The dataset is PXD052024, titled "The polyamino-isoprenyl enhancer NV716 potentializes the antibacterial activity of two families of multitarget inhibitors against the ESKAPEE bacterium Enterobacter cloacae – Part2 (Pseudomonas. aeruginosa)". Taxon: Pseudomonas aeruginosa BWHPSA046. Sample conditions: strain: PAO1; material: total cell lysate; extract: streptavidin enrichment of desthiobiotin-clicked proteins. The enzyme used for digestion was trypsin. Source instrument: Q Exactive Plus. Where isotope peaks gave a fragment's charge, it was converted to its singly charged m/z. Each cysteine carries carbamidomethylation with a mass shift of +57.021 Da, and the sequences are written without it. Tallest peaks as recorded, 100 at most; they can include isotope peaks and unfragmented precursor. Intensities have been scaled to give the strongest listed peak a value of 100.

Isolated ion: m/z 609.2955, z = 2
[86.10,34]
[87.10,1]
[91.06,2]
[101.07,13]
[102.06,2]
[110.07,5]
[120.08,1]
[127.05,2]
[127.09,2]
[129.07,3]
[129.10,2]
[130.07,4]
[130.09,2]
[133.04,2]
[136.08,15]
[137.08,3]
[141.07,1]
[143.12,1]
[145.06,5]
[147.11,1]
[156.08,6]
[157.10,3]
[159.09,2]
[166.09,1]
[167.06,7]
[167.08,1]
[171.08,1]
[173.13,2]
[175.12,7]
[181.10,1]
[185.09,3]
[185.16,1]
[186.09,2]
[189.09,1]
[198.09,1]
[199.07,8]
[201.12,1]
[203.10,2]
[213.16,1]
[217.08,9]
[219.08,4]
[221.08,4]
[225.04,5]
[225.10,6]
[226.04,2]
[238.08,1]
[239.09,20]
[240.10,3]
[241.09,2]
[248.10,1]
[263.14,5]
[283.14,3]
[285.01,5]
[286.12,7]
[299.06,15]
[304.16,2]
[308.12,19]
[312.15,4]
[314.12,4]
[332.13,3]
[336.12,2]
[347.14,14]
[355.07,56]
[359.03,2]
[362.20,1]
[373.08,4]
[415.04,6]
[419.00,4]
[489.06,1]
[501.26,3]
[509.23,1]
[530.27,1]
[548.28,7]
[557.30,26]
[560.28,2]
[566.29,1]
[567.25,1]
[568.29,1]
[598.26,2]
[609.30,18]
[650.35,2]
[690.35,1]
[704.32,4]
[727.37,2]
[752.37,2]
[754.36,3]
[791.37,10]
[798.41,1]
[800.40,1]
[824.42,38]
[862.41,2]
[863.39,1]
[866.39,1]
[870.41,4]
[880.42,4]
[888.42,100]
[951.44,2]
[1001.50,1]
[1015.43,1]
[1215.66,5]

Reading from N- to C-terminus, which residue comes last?
R, that is, arginine.

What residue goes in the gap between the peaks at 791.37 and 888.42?
It works out to 97.05, which fits proline (P) (residue mass 97.05).

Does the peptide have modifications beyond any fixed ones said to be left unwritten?
Reportable modification: yes; oxidation on M6.

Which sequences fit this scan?
ESIPSM[Oxidation]PGVER, 0.99

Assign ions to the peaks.
175.12 -> y1 | 304.16 -> y2 | 557.30 -> y5 | 791.37 -> y7 | 888.42 -> y8 | 501.26 -> y9++ | 217.08 -> b2 | 727.37 -> y7-CH4SO | 824.42 -> y8-CH4SO | 870.41 -> y8-H2O | 199.07 -> b2-H2O | 312.15 -> b3-H2O | 102.06 -> a1 | 189.09 -> a2 | 609.30 -> precursor++ | 314.12 -> internal-PSM[Oxidation]-H2O | 332.13 -> internal-PSM[Oxidation] | 86.10 -> immonium L/I | 87.10 -> immonium L/I iso1

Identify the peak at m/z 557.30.
The signal at m/z 557.30 is annotated y5: the last 5 residues (PGVER), charge 1+.

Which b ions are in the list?
b2.

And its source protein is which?
Delta-aminolevulinic acid dehydratase (hemB, Q59643), residues 52 to 62.

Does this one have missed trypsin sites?
No missed sites.